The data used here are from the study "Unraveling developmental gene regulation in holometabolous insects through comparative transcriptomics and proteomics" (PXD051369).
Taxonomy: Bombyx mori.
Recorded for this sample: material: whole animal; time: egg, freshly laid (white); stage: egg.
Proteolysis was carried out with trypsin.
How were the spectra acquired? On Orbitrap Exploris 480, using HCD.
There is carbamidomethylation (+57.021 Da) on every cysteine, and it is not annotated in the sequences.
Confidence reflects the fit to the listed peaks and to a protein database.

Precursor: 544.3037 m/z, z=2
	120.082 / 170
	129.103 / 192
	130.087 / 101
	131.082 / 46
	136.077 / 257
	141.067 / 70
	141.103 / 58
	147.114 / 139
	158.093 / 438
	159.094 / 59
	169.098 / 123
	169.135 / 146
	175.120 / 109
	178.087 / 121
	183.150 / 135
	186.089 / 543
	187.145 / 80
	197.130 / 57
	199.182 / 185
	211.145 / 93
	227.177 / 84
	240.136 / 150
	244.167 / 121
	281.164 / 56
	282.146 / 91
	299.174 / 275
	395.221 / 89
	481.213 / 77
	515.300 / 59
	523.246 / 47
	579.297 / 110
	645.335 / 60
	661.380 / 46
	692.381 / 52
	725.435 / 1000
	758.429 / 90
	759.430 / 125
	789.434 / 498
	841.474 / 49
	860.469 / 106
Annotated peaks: 175.120 is y(1)+, 579.297 is y(5)+, 692.381 is y(6)+, 789.434 is y(7)+, 395.221 is y(7)++, 186.089 is b(2)+, 299.174 is b(3)+, 515.300 is y(5)-CH4SO+, 725.435 is y(7)-CH4SO+, 281.164 is b(3)-H2O+, 282.146 is b(3)-NH3+, 158.093 is a(2)+
Interpretation: NAIPIIM[Oxidation]SGR
Match confidence: high
Mods: oxidation on M7
Formula: C46H82N14O14S
Calculated monoisotopic mass: 1086.5856 Da
Explained intensity: 53%
Residues whose order the peaks leave open: N1-A2, I6-G9